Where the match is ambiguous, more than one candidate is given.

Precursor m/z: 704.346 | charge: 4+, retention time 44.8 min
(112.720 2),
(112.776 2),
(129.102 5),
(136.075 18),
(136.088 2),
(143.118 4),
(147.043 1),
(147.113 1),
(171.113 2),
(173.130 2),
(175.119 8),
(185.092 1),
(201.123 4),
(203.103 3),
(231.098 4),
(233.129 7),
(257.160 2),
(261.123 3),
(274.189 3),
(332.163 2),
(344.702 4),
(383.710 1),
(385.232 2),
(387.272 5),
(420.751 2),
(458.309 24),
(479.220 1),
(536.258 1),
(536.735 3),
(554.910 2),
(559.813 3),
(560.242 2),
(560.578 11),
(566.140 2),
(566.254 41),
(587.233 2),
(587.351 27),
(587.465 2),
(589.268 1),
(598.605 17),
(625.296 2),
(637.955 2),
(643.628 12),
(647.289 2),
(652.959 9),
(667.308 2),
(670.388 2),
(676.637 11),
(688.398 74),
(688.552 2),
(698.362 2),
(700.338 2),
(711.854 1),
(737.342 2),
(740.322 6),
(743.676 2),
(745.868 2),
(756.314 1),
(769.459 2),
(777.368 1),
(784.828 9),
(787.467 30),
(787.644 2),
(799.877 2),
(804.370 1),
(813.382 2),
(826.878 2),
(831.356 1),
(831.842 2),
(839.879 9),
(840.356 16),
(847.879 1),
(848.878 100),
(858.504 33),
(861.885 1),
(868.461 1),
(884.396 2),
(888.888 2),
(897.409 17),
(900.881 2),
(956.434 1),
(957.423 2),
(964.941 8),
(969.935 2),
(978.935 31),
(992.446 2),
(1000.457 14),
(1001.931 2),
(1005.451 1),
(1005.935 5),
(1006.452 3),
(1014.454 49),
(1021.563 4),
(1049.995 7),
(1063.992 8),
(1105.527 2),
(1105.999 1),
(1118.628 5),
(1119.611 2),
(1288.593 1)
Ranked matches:
* KGYFEDRRPSANC(cam)DPYAVTEAIVR (confidence 99%)
Modified residues: carbamidomethylation on C13; Intensity explained: 80%; Stretches of unproven order: K1-E5, R7-D14
Interpreted peaks: y1 175.119, y2 274.189, y3 387.272, y4 458.309, y5 587.351, y6 688.398, y6²⁺ 344.702, y7 787.467, y8 858.504, y9 1021.563, y10 1118.628, y10²⁺ 559.813, b5 625.296, b6 740.322, b14²⁺ 848.878, b14³⁺ 566.254, b15²⁺ 897.409, b15³⁺ 598.605, b16²⁺ 978.935, b16³⁺ 652.959, b17²⁺ 1014.454, b17³⁺ 676.637, b18²⁺ 1063.992, y2-NH3 257.160, y6-H2O 670.388, y7-H2O 769.459, y7-H2O²⁺ 385.232, y8-H2O²⁺ 420.751, b3-NH3 332.163, b14-H2O²⁺ 839.879, b14-NH3²⁺ 840.356, b15-NH3²⁺ 888.888, b16-H2O²⁺ 969.935, b17-H2O²⁺ 1005.451, b17-NH3²⁺ 1005.935, b19-NH3²⁺ 1105.999, int(AV-CO) 143.118, int(AV) 171.113, int(VT-CO) 173.130, int(PS) 185.092, int(VT) 201.123, int(TE-CO) 203.103, int(TE) 231.098, int(PY-CO) 233.129, int(PY) 261.123, imm Y 136.075

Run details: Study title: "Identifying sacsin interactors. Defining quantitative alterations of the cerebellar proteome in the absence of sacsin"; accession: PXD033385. The study's record names Homo sapiens and Mus musculus. Mouse cerebellum lysed in 8 M urea, in-solution trypsin digestion, label-free nLC-ESI-MS/MS on Orbitrap Exploris 480; sacsin immunoprecipitation eluates from differentiated SH-SY5Y cells analysed on Q Exactive HF. Recorded for this sample: strain: C57BL/6; material: cerebellum; genotype: Sacs knockout; extract: whole tissue lysate (8 M urea); method: Orbitrap Exploris 480. The digestion used trypsin. Fragmentation | HCD.